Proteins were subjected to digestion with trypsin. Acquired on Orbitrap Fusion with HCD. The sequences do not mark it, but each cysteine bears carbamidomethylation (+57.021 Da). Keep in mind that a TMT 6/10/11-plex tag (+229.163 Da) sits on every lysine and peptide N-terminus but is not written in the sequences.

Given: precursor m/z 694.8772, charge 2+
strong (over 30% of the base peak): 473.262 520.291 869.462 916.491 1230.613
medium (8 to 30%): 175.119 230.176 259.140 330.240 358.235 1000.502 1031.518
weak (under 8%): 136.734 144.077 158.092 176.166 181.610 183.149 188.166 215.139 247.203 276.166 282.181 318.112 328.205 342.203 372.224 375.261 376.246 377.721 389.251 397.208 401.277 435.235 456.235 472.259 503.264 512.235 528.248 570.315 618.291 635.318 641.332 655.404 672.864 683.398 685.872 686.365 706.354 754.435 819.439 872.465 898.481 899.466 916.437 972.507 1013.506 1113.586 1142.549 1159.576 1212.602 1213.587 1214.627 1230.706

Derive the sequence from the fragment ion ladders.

Precursor: m/z 694.8772; charge: 2+; neutral mass: 1387.740 Da.

y series from the C-terminal end, starting value H2O + H+ (19.018):
y1 175.119: +156.101 = R
y2 276.166: +101.047 = T
y3 389.251: +113.085 = L/I
y4 520.291: +131.040 = M
y5 635.318: +115.027 = D
y6 706.354: +71.036 = A
y7 819.439: +113.085 = L/I
y8 916.491: +97.052 = P
y9 1031.518: +115.027 = D
Subtract the last y ion from the whole peptide (MH+): 357.23 = Q with the terminal +229.16

b fragments, read from the N-terminus, starting with one proton (1.007):
b ion 683.398: +682.391 = an unassigned stretch
b ion 754.435: +71.037 = A
b ion 869.462: +115.027 = D
b ion 1000.502: +131.040 = M
b ion 1113.586: +113.084 = L/I
b ion 1214.627: +101.041 = T
Mass difference, last b ion to MH+ minus H2O: 156.11 = R

The matched peptide is QDPIADMLTR, calculated mass 1387.733 Da. The masses do not tell L from I, so that choice is not read from the ladders.

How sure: firm
Fragment ions: y1 175.119, y2 276.166, y3 389.251, y4 520.291, y5 635.318, y6 706.354, y7 819.439, y8 916.491, y9 1031.518, b4 683.398, b5 754.435, b6 869.462, b7 1000.502, b8 1113.586, b9 1214.627, y1-17 158.092, y2-17 259.140, y3-17 372.224, y4-17 503.264, y5-17 618.291, y8-18 898.481, y8-17 899.466, y9-18 1013.506, a7 972.507, p-18(2+) 685.872, p-17(2+) 686.365, internal LT 215.139, internal PIA 282.181, internal ADM 318.112, internal DPIA 397.208, internal PIADM 528.248, internal PIADML 641.332